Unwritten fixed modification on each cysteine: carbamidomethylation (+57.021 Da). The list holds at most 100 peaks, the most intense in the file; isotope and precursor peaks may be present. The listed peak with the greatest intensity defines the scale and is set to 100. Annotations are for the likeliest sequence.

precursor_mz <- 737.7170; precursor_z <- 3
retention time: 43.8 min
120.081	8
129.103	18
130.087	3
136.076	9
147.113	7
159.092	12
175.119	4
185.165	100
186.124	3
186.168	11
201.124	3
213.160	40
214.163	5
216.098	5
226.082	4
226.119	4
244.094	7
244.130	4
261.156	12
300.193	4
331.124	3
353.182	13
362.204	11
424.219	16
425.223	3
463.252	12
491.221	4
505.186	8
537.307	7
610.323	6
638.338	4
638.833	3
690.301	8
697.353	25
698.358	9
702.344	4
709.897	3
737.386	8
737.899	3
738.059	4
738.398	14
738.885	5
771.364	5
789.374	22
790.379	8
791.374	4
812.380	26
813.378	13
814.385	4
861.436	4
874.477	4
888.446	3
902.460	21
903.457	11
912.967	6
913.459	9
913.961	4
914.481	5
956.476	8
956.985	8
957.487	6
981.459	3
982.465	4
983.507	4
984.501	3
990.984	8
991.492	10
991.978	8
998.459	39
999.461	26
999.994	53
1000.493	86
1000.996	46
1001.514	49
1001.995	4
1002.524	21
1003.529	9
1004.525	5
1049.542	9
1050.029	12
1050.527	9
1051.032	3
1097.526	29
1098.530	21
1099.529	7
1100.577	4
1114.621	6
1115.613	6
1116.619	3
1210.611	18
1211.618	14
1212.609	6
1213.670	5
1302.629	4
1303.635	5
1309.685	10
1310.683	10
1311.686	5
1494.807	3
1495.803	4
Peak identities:
120.081,F immonium
129.103,y1-H2O
130.087,y1-NH3
147.113,y1
159.092,W immonium
185.165,a2
186.124,internal GK
186.168,a2 M+1
213.160,b2
214.163,b2 M+1
216.098,internal SQ
244.094,internal QD
244.130,y2-NH3
261.156,y2
300.193,b3
331.124,internal SQD
362.204,y3
463.252,y4
491.221,y8-NH3++
610.323,y5
697.353,y6
698.358,y6 M+1
812.380,y7
813.378,y7 M+1
814.385,y7 M+2
902.460,b9
903.457,b9 M+1
912.967,y16++
956.476,y17++
956.985,y17++ M+1
957.487,y17++ M+2
983.507,b10-H2O
990.984,y18-H2O++
991.492,y18-H2O++ M+1
998.459,y8
999.461,y8 M+1
999.994,y18++
1000.493,y18++ M+1
1000.996,y18++ M+2
1049.542,y19++
1097.526,y9
1098.530,y9 M+1
1099.529,y9 M+2
1114.621,b11
1210.611,y10
1211.618,y10 M+1
1213.670,b12
1309.685,y11
1310.683,y11 M+1
1311.686,y11 M+2
1494.807,y13
1495.803,y13 M+1
Match: IVSSSQDGKVIVWDSFTTNK, probability 99%
Mods: none; Error: +3.3 ppm; Intensity explained: 70%; Bond coverage: 16 of 19; From protein: Guanine nucleotide-binding protein subunit beta-5 (GNB5, O14775); Location: 120-139; Protein's organism: Homo sapiens; Measured neutral mass: 2210.129 Da

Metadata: organism=Homo sapiens. Proteins were subjected to digestion with trypsin. Fragmentation mode: HCD.